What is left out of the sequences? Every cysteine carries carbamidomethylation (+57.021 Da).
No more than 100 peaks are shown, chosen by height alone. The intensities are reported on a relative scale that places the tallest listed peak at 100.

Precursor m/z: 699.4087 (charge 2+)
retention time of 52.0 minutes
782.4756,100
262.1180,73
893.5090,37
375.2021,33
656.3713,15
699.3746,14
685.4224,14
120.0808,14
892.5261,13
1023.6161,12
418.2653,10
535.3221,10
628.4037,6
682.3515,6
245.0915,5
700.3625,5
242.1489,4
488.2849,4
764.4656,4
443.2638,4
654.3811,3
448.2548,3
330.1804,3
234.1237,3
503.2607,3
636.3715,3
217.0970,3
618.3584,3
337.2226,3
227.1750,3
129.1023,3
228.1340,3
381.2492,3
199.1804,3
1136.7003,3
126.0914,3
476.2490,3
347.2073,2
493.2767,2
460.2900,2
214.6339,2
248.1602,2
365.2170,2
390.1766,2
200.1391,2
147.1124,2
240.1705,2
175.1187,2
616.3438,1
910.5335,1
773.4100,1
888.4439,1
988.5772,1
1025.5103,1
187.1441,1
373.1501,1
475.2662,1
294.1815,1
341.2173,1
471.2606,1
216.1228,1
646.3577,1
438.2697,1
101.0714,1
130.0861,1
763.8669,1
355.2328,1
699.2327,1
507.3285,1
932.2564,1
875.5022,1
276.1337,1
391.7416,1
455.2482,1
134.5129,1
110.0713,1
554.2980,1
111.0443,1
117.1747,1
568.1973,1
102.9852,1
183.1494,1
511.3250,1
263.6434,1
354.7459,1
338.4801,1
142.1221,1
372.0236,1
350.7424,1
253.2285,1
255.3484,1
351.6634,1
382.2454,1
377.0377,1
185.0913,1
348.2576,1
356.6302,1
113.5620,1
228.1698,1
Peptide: FNIIQPGPIK(+42.01)TK (prob. 99%)
PTMs: acetylation on K10; Formula: C66H108N16O17; Theoretical neutral mass: 1396.8078 Da; Intensity explained: 78%
Ions assigned: y1 147.11, y2 248.16, y3 418.27, y5 628.40, y6 685.42, y7 782.48, y7 2+ 391.74, y8 910.53, y9 1023.62, y10 1136.70, b2 262.12, b3 375.20, b4 488.28, b5 616.34, y1-H2O 129.10, y1-NH3 130.09, y7-H2O 764.47, y8-H2O 892.53, y8-NH3 893.51, b2-NH3 245.09, b4-NH3 471.26, a2 234.12, a3 347.21, a4 460.29, internal II-CO 199.18, internal NI-CO 200.14, internal II 227.18, internal NI 228.13, internal IQ 242.15, internal NII 341.22, internal IIQ 355.23, internal PGPI 365.22, internal PIK(+42.01) 381.25, internal GPIK(+42.01) 438.27, internal PGPIK(+42.01) 535.32, internal PGPIK(+42.01)T 636.37, Imm-Q 101.07, Imm-F 120.08, Imm-K(ac)-NH3 126.09

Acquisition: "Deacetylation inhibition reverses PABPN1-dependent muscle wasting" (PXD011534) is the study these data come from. The sample was obtained from Mus musculus. The study asks how reduced PABPN1 levels cause muscle wasting by comparing proteome and acetylome of mouse muscles expressing shRNA against PABPN1 with control muscles. Acetylated peptides were enriched with anti-acetyl-lysine beads and analysed alongside total proteomes. Sample conditions: genotype: PABPN1 knockdown (shRNA); extract: acetyl-lysine peptide enrichment. Peptides were produced with trypsin as the protease. Mass spectrometer: Q Exactive.